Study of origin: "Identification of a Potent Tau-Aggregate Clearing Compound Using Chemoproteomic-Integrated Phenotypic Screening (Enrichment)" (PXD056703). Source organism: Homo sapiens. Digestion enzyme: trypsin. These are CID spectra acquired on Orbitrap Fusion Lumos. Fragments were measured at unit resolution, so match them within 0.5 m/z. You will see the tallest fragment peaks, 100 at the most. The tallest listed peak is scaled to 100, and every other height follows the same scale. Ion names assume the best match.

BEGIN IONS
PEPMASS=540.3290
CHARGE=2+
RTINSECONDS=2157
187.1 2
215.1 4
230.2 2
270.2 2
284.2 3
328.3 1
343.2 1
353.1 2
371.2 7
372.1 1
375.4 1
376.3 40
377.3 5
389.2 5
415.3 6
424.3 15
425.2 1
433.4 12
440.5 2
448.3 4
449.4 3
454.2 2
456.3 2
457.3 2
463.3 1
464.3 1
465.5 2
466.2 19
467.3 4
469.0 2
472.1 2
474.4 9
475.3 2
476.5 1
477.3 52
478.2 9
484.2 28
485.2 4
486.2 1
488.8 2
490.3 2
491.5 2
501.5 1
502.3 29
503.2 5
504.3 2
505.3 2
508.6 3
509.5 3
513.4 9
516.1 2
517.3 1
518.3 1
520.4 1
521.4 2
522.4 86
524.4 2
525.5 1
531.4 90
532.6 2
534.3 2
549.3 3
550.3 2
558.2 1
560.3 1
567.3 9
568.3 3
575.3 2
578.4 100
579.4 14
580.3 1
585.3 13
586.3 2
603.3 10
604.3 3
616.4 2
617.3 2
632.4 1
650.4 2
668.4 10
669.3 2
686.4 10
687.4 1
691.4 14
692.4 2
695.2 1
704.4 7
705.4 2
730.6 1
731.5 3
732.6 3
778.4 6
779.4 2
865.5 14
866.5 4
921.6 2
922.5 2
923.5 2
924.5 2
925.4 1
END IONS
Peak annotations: 215.1 b2; 284.2 b3-H2O; 371.2 b4-H2O; 372.1 b4-H2O iso1; 376.3 y1; 377.3 y1 iso1; 389.2 b4; 424.3 y6-H2O++; 433.4 y6++; 477.3 y2; 478.2 y2 iso1; 484.2 b5-H2O; 485.2 b5-H2O iso1; 502.3 b5; 503.2 b5 iso1; 531.4 p-H2O++; 578.4 y3; 579.4 y3 iso1; 585.3 b6-H2O; 586.3 b6-H2O iso1; 603.3 b6; 604.3 b6 iso1; 686.4 b7-H2O; 687.4 b7-H2O iso1; 691.4 y4; 692.4 y4 iso1; 704.4 b7; 705.4 b7 iso1; 778.4 y5; 779.4 y5 iso1; 865.5 y6; 866.5 y6 iso1
Hits: {"LTSSLTTK(tmt)": "99%"}
Mods: a TMT 6/10/11-plex tag on K8 | Calculated monoisotopic mass: 1078.6437 Da | Error: -0.2 ppm | Explained intensity: 66% | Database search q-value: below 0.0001 | Order taken from the database: L1-T2